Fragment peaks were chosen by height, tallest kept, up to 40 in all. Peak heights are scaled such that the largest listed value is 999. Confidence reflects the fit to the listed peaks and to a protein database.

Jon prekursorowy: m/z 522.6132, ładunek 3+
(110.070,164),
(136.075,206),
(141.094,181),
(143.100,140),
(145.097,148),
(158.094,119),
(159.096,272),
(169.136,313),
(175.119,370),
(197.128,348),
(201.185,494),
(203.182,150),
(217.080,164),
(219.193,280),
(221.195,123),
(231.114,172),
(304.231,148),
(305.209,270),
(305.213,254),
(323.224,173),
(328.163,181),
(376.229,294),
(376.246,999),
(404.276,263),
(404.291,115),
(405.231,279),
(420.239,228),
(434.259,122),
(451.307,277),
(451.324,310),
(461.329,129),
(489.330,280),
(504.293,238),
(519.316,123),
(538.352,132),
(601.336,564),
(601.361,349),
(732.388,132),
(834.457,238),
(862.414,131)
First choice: (+304.21)-ALETDMPVMVR
Confidence: very strong
Modified residues: an iTRAQ 8-plex tag on the N-terminus | Calculated mass: 1564.8260 Da | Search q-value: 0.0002 | Observed mass: 1564.818 Da | Order not shown by the fragments: E3-D5, M6-P7, M9-V10
What each peak is:
ion	m/z
y1-17	158.094
y1	175.119
intact tag	305.213
b1	376.246
y3	405.231
b2	489.330
y4	504.293
y6	732.388
b5	834.457

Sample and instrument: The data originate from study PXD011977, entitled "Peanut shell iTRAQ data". The origin of the sample is Arachis hypogaea. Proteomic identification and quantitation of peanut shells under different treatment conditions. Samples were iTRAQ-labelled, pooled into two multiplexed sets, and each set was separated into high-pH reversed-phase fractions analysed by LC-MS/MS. Conditions of this sample: run type: fraction series; material: shell; extract: high-pH reversed-phase peptide fraction; itraq channels: mixed treatment conditions. Proteins were cut into peptides with trypsin. Spectra were acquired on TripleTOF 5600.